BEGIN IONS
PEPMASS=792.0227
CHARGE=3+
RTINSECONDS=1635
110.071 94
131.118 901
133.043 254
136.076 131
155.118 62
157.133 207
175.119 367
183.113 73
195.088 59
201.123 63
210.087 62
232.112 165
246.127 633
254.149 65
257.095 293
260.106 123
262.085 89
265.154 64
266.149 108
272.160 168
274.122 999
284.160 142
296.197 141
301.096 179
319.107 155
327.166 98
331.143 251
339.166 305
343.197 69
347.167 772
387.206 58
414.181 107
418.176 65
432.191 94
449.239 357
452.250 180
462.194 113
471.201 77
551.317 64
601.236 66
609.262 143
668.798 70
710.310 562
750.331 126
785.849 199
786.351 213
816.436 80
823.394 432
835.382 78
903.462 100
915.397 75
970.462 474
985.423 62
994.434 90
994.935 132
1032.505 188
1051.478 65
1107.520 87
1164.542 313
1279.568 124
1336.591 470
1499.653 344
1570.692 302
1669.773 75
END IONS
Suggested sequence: LC[+57.0215]LGTC[+57.0215]VAYGDGHFITFDGDR (prob. 0.99)
Formula: C103H152N28O33S2; Calculated monoisotopic mass: 2373.0518 Da; Mass error: -2.3 ppm; Matched intensity: 70%; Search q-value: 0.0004; From protein: Mucin-5B (MUC5B, Q9HC84); Neutral mass: 2373.046 Da; Residues whose order the peaks leave open: L1-C2, G4-T5, G19-D20
Identified fragments:
110.071,Imm-H
133.043,Imm-C(cam)
136.076,Imm-Y
175.119,y1
195.088,internal-GH
232.112,internal-C[+57.0215]V-CO
246.127,a2
254.149,internal-LGT-H2O
260.106,internal-C[+57.0215]V
262.085,internal-TC[+57.0215]
272.160,internal-LGT
274.122,b2
301.096,internal-GTC[+57.0215]-H2O
319.107,internal-GTC[+57.0215]
331.143,internal-C[+57.0215]LG
347.167,y3
387.206,b3
418.176,internal-GTC[+57.0215]V
432.191,internal-C[+57.0215]LGT
462.194,y4
609.262,y5
668.798,y12^2+
710.310,y6
750.331,y13^2+
785.849,y14^2+
786.351,prec-NH3^3+
823.394,y7
835.382,y15^2+
915.397,y16^2+
970.462,y8
985.423,y18-H2O^2+
994.434,y18^2+
994.935,y18^2+ iso1
1107.520,y9
1164.542,y10
1279.568,y11
1336.591,y12
1499.653,y13
1570.692,y14
1669.773,y15

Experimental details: Organism of origin: Homo sapiens. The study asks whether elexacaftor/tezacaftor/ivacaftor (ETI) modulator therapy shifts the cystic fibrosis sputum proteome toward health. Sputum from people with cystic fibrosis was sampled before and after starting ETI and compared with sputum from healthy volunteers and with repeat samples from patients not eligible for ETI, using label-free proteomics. Sample conditions: material: sputum. The digest was prepared with trypsin. For these measurements the instrument was Q Exactive HF.